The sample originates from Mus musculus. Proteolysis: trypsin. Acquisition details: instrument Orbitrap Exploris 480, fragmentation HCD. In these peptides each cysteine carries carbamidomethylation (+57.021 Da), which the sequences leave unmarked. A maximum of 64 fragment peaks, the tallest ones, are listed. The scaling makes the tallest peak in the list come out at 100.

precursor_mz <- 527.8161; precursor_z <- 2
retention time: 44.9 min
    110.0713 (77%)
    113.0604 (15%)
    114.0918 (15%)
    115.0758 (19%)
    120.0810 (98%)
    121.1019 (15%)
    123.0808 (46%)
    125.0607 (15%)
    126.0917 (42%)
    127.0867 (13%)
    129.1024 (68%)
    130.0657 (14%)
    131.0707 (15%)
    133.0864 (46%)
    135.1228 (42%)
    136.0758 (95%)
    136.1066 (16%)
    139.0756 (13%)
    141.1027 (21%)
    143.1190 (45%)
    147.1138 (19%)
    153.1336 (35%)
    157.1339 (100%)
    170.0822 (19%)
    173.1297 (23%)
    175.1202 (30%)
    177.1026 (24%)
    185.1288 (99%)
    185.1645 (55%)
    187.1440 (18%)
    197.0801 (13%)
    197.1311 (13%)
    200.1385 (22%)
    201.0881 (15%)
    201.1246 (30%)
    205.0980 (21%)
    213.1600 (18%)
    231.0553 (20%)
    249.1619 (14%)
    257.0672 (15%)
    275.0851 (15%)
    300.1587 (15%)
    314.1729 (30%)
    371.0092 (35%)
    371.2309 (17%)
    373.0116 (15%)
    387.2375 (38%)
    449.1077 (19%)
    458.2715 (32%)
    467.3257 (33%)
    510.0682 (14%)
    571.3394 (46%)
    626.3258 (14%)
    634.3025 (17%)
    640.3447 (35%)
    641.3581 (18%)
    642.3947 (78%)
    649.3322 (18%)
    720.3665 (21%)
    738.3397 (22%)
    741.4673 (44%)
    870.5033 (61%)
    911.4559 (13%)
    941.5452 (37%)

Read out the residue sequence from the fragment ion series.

At charge 2+, a precursor m/z of 527.8161 gives a neutral mass of 1053.618 Da.

We read the y series from the C-terminus, starting from water plus a proton (19.018):
y1 153.1336: +134.1158 = K(+6.02)
y3 387.2375: +234.1039 = possibly A + Y, or F + S, or H + P
y4 458.2715: +71.0340 = A
y6 642.3947: +184.1232 = possibly A + L/I
y7 741.4673: +99.0726 = V
y8 870.5033: +129.0360 = E
y9 941.5452: +71.0419 = A
The last y ion falls 113.08 short of MH+, which corresponds to L/I

The b series goes from the N-terminus, and its starting value is a proton (1.007):
b2 185.1288: +184.1215 = possibly A + L/I
b3 314.1729: +129.0441 = E

Combined: LAEV<gap 184.1232>A<gap 234.1039>K(+6.02). These steps give only the mass of each gap. Each L may be isoleucine.

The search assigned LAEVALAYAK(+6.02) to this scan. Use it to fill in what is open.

- AL: calculated 184.121, observed 184.1232
- YA: calculated 234.100, observed 234.1039
The whole peptide comes to 1053.617 Da, against 1053.618 measured.

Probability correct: 0.99
Fragment ions:
y1-H2O 135.1228
immonium Y 136.0758
y1-NH3 136.1066
y1 153.1336
a2 157.1339
b2 185.1288
int AEV 300.1587
b3 314.1729
y7++ 371.2309
y3 387.2375
y4 458.2715
y6 642.3947
y7 741.4673
y8 870.5033
y9 941.5452